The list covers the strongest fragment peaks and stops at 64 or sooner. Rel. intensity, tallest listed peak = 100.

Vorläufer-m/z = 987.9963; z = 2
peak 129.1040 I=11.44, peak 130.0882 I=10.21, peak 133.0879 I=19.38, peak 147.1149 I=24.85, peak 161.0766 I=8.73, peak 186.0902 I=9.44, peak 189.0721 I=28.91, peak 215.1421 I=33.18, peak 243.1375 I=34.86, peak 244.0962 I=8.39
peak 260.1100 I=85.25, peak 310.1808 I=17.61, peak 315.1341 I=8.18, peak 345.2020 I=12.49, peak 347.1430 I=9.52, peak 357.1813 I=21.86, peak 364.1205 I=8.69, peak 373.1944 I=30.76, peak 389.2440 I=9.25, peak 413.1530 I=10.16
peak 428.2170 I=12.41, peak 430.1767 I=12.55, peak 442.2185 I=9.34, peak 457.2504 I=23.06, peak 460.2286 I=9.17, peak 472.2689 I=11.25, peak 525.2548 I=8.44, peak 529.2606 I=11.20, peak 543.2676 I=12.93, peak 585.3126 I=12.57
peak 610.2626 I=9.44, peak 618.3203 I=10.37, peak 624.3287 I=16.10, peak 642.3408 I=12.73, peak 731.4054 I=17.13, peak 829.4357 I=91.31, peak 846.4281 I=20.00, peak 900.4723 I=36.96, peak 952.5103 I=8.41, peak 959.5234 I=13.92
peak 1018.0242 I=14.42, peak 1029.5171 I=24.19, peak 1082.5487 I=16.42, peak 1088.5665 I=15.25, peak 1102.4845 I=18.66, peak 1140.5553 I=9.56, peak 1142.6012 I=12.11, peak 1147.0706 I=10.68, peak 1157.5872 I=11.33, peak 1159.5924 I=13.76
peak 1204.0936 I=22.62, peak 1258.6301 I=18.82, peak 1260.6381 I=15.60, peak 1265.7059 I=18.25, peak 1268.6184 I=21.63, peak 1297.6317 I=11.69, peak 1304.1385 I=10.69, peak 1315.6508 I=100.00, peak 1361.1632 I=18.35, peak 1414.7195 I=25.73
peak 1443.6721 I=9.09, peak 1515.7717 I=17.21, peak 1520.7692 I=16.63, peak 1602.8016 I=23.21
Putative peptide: GMALSTVGTQEAPFQFYK, 99%
Chemical formula: C90H135N21O27S
Calculated monoisotopic mass: 1973.9557 Da
Mass error: +11.3 ppm
Explained intensity: 55%
Cleavages seen: 15 of 17
Precursor neutral mass: 1973.978 Da
Ion assignments:
peak 129.1040 I=11.44 y1-H2O+, peak 130.0882 I=10.21 y1-NH3+, peak 133.0879 I=19.38 unassigned, peak 147.1149 I=24.85 y1+, peak 161.0766 I=8.73 a2+, peak 186.0902 I=9.44 unassigned, peak 189.0721 I=28.91 b2+, peak 215.1421 I=33.18 unassigned, peak 243.1375 I=34.86 unassigned, peak 244.0962 I=8.39 unassigned
peak 260.1100 I=85.25 b3+, peak 310.1808 I=17.61 y2+, peak 315.1341 I=8.18 unassigned, peak 345.2020 I=12.49 a4+, peak 347.1430 I=9.52 unassigned, peak 357.1813 I=21.86 unassigned, peak 364.1205 I=8.69 unassigned, peak 373.1944 I=30.76 b4+, peak 389.2440 I=9.25 unassigned, peak 413.1530 I=10.16 unassigned
peak 428.2170 I=12.41 unassigned, peak 430.1767 I=12.55 unassigned, peak 442.2185 I=9.34 b5-H2O+, peak 457.2504 I=23.06 y3+, peak 460.2286 I=9.17 b5+, peak 472.2689 I=11.25 unassigned, peak 525.2548 I=8.44 unassigned, peak 529.2606 I=11.20 unassigned, peak 543.2676 I=12.93 b6-H2O+, peak 585.3126 I=12.57 y4+
peak 610.2626 I=9.44 unassigned, peak 618.3203 I=10.37 unassigned, peak 624.3287 I=16.10 unassigned, peak 642.3408 I=12.73 b7-H2O+, peak 731.4054 I=17.13 unassigned, peak 829.4357 I=91.31 y6+, peak 846.4281 I=20.00 unassigned, peak 900.4723 I=36.96 y7+, peak 952.5103 I=8.41 unassigned, peak 959.5234 I=13.92 unassigned
peak 1018.0242 I=14.42 unassigned, peak 1029.5171 I=24.19 y8+, peak 1082.5487 I=16.42 unassigned, peak 1088.5665 I=15.25 unassigned, peak 1102.4845 I=18.66 unassigned, peak 1140.5553 I=9.56 y9-NH3+, peak 1142.6012 I=12.11 unassigned, peak 1147.0706 I=10.68 unassigned, peak 1157.5872 I=11.33 y9+, peak 1159.5924 I=13.76 unassigned
peak 1204.0936 I=22.62 unassigned, peak 1258.6301 I=18.82 y10+, peak 1260.6381 I=15.60 unassigned, peak 1265.7059 I=18.25 unassigned, peak 1268.6184 I=21.63 unassigned, peak 1297.6317 I=11.69 y11-H2O+, peak 1304.1385 I=10.69 unassigned, peak 1315.6508 I=100.00 y11+, peak 1361.1632 I=18.35 unassigned, peak 1414.7195 I=25.73 y12+
peak 1443.6721 I=9.09 unassigned, peak 1515.7717 I=17.21 y13+, peak 1520.7692 I=16.63 unassigned, peak 1602.8016 I=23.21 y14+

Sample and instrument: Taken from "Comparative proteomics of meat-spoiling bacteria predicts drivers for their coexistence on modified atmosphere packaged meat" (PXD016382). The sample: material: bacterial cells; medium: meat simulation medium; time: exponential growth phase. Proteins were digested with trypsin. These are HCD spectra acquired on Q Exactive HF-X.